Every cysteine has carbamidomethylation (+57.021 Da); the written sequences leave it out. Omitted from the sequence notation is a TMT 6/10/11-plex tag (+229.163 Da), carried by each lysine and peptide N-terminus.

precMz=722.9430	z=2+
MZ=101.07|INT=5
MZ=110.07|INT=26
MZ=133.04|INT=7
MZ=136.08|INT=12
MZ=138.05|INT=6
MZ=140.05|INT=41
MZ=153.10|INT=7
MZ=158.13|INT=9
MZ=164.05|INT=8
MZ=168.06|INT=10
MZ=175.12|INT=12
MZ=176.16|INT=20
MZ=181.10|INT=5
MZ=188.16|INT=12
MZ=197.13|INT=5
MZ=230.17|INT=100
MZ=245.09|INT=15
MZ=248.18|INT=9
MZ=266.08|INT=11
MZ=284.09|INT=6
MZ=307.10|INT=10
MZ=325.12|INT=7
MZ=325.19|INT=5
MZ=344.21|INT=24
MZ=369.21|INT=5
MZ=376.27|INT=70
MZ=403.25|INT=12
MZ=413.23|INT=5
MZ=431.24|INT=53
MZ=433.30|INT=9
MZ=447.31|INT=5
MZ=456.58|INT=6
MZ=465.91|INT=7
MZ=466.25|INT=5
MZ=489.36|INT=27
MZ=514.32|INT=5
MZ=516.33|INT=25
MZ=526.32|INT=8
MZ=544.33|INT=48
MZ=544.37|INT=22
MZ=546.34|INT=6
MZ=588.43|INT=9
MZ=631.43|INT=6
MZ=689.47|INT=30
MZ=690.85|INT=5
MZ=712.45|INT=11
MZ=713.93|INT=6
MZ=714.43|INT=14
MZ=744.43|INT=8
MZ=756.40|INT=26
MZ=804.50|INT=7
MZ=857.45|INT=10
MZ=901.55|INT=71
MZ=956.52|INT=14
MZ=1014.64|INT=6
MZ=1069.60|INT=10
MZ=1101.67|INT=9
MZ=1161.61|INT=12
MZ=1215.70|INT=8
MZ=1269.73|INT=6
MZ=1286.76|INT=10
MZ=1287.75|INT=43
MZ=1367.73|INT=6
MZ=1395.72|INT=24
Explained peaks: y1 at 376.27, y2 at 489.36, y3 at 588.43, y4 at 689.47, y5 at 804.50, y6 at 901.55, y7 at 1014.64, y8 at 1101.67, b1 at 344.21, b2 at 431.24, b3 at 544.33, b5 at 756.40, b6 at 857.45, b7 at 956.52, b8 at 1069.60, b2-H2O at 413.23, b3-H2O at 526.32, a2 at 403.25, a3 at 516.33, precursor-H2O(2+) at 713.93, precursor-NH3(2+) at 714.43, cleaved tag at 230.17
Ranked matches:
1. NSLPDTVIK, probability 99%
Mods: only the fixed ones
Calculated monoisotopic mass: 1443.8703 Da
Matched intensity: 56%
Source protein: PX domain-containing protein (NEMVEDRAFT_v1g161770, A7RR59)
Taxon: Nematostella vectensis
Neutral mass: 1443.871 Da

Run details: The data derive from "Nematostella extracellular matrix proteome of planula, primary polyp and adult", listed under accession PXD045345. The material is from Nematostella vectensis. The sample: material: decellularized mesoglea (extracellular matrix). Protease for the digest: trypsin. Acquisition was done on Q Exactive.